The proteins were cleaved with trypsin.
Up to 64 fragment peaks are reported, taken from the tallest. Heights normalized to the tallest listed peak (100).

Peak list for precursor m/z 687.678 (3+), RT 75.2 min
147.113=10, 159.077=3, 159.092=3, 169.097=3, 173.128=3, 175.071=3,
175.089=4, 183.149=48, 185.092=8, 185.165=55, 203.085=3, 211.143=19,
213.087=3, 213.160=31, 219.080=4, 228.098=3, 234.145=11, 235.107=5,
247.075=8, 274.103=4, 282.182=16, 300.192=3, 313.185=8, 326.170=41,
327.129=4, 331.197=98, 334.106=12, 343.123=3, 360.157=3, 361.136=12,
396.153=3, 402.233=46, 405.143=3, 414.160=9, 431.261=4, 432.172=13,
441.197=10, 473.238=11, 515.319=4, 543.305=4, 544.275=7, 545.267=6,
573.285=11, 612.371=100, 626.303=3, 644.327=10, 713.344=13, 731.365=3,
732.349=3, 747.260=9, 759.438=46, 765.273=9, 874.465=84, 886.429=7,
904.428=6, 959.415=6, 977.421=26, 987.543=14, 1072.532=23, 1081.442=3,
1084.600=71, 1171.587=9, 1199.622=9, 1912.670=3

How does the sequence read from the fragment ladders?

Since the precursor at m/z 687.678 has charge 3+, its neutral mass is 2060.012 Da.

y fragments, read from the C-terminus, starting with one water and one proton (19.018):
y1 147.113: +128.095 = K
y2 234.145: +87.032 = S
y3 331.197: +97.052 = P
y4 402.233: +71.036 = A
y5 515.319: +113.086 = L/I
y6 612.371: +97.052 = P
y7 759.438: +147.067 = F
y8 874.465: +115.027 = D
y9 987.543: +113.078 = L/I
y10 1084.600: +97.057 = P
y11 1199.622: +115.022 = D
Remaining mass between the last y ion and MH+: 861.40 = residues not identified by this step

Here is the b series, read from the N-terminus and starting from a proton (1.007):
b2 213.160: +212.153 = a mass that would fit L/I + V
b3 300.192: +87.032 = S
b(n) 573.285: +273.093 = a mass that would fit S + W
b(n) 644.327: +71.042 = A
b(n) 977.421: +333.094 = residues not identified by this step

The complement of y 1199.622 lies 218.08 from b 644.327: a mass that would fit A + M(+15.99), or M + S

Combined: (212.153 Da)S(273.093 Da)A(218.08 Da)DPLDFPLAPSK. These steps give only the mass of each gap. L stands for leucine or isoleucine, which have the same mass.

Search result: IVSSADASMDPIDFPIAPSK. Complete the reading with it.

212.153 = IV (calculated 212.152)
273.093 = SAD (calculated 273.096)
218.08 = SM (calculated 218.073)
Total: 2060.014 Da calculated, 2060.012 Da from the precursor.

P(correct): 99%
Fragment assignments:
- 147.113: y1
- 159.077: internal SA
- 169.097: internal AP
- 175.071: internal SS
- 183.149: internal PI-CO
- 185.092: internal PS
- 185.165: a2
- 211.143: internal PI
- 213.087: internal DP
- 213.160: b2
- 219.080: internal SM
- 234.145: y2
- 247.075: internal MD
- 274.103: internal SAD
- 282.182: b3-H2O
- 300.192: b3
- 313.185: y3-H2O
- 326.170: internal DPI
- 331.197: y3
- 334.106: internal SMD
- 360.157: internal DFP
- 361.136: internal SSAD
- 402.233: y4
- 405.143: internal DASM
- 441.197: internal DPID
- 473.238: internal PIDF
- 515.319: y5
- 573.285: b6
- 612.371: y6
- 644.327: b7
- 713.344: b8-H2O
- 759.438: y7
- 874.465: y8
- 959.415: b10-H2O
- 977.421: b10
- 987.543: y9
- 1084.600: y10
- 1199.622: y11